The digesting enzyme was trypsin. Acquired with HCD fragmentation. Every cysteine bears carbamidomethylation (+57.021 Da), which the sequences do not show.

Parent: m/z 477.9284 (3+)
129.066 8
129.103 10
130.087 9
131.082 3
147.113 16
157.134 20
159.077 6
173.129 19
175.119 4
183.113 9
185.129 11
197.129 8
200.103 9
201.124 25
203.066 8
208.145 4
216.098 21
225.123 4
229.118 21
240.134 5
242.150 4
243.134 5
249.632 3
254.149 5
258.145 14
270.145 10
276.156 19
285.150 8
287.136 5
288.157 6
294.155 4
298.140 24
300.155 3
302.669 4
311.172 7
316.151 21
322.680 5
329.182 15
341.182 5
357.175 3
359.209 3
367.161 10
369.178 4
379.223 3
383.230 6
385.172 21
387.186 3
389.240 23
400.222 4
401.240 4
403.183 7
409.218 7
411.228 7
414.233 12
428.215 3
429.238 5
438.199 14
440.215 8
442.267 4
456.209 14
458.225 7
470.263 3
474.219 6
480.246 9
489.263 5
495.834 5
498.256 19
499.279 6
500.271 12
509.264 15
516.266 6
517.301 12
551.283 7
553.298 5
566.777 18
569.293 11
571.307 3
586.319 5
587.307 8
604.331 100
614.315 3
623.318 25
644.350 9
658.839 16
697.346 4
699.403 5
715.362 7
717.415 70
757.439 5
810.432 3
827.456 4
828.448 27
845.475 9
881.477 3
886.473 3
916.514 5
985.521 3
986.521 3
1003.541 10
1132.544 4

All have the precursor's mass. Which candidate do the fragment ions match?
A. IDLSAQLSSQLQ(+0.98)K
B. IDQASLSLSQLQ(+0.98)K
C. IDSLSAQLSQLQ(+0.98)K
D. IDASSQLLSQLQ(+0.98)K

The answer is C. b and y ions matched: 11 for A, 13 for B, 18 for C and 14 for D.

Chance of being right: 0.99
Fragment matches: 147.113: y(1) | 276.156: y(2) | 389.240: y(3) | 517.301: y(4) | 604.331: y(5) | 302.669: y(5) 2+ | 717.415: y(6) | 359.209: y(6) 2+ | 845.475: y(7) | 916.514: y(8) | 1003.541: y(9) | 229.118: b(2) | 316.151: b(3) | 429.238: b(4) | 516.266: b(5) | 587.307: b(6) | 715.362: b(7) | 828.448: b(8) | 129.103: y(1)-H2O | 130.087: y(1)-NH3 | 258.145: y(2)-H2O | 500.271: y(4)-NH3 | 586.319: y(5)-H2O | 294.155: y(5)-NH3 2+ | 699.403: y(6)-H2O | 827.456: y(7)-H2O | 414.233: y(7)-H2O 2+ | 986.521: y(9)-NH3 | 298.140: b(3)-H2O | 411.228: b(4)-H2O | 498.256: b(5)-H2O | 569.293: b(6)-H2O | 697.346: b(7)-H2O | 810.432: b(8)-H2O | 201.124: a(2) | 288.157: a(3) | 401.240: a(4) | 131.082: int. SA-CO | 159.077: int. SA | 200.103: int. AQ | 203.066: int. DS | 216.098: int. SQ | 242.150: int. QL | 243.134: int. LQ(+0.98) | 287.136: int. SAQ | 311.172: int. QLS-H2O | 329.182: int. QLS | 400.222: int. LSAQ | 403.183: int. DSLS | 442.267: int. LSQL | 458.225: int. SQLQ(+0.98)